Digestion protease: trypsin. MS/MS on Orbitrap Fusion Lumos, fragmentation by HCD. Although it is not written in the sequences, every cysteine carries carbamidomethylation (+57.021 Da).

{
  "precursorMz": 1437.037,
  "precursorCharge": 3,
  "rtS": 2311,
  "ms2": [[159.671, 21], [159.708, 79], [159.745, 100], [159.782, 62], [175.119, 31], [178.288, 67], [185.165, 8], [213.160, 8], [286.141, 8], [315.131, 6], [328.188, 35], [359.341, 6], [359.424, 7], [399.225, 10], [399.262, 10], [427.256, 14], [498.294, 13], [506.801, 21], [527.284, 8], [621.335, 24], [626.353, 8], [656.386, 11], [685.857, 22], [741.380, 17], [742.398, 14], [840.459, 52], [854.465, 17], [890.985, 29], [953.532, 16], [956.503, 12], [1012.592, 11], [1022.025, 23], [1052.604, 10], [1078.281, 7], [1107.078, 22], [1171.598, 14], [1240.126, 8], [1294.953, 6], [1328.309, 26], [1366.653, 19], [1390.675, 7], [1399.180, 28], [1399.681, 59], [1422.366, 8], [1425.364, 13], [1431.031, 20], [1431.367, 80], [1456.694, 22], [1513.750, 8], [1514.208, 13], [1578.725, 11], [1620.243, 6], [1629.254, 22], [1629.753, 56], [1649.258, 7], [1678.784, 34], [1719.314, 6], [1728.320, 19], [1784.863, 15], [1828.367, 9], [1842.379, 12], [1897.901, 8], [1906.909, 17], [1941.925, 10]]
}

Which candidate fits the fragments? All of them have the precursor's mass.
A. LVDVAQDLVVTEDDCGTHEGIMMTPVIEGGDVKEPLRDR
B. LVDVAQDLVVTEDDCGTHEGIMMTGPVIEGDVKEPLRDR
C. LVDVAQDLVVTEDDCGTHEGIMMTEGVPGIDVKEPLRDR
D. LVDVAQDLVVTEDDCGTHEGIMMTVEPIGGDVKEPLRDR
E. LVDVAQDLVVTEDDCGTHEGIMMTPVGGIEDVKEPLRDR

Chosen: A (LVDVAQDLVVTEDDCGTHEGIMMTPVIEGGDVKEPLRDR). Count the b and y ions that match: 34 for A, 31 for B, 31 for C, 32 for D and 32 for E.

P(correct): 99%
Peak assignments: 1431.37 parent-NH3(3+), 1399.68 y25(2+) iso1, 1629.75 y29(2+) iso1, 840.46 y15(2+), 328.19 b3, 1678.78 y30(2+), 175.12 y1, 890.99 y16(2+), 1399.18 y25(2+), 621.34 y11(2+), 1022.03 y18(2+), 1629.25 y29(2+), 1456.69 y26(2+), 685.86 y12(2+), 1107.08 y20(2+), 506.80 y8(2+), 1431.03 parent-H2O(3+), 1728.32 y31(2+), 741.38 b7, 854.47 b8, 953.53 b9, 1784.86 y32(2+), 742.40 y13(2+), 1171.60 y21(2+), 427.26 b4, 1514.21 y27(2+), 498.29 b5, 1842.38 y33(2+), 956.50 y17(2+), 1578.73 y28(2+), 656.39 y5, 1012.59 y8, 1052.60 b10, 399.23 internal VIEG, 399.26 a4, 1941.93 y35(2+), 626.35 b6, 185.17 a2, 1240.13 y22(2+), 213.16 b2, 1897.90 y34-NH3(2+), 286.14 internal DVA, 1390.68 y25-NH3(2+), 1649.26 b31(2+), 315.13 internal AQD, 1719.31 y31-H2O(2+), 1620.24 y29-H2O(2+)